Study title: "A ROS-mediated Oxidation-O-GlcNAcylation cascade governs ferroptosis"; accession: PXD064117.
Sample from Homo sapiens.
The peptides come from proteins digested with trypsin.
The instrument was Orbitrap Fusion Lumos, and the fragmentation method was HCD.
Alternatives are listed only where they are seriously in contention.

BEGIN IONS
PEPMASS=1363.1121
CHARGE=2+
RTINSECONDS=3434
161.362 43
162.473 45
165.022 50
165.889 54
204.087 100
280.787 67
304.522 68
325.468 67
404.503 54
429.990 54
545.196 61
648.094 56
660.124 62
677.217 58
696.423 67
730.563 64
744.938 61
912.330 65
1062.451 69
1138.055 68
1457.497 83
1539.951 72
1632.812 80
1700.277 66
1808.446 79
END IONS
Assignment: SEMMEEDLQGASQVKEETDIAEQK, probability 0.60
Interpreted peaks:
y15	1632.81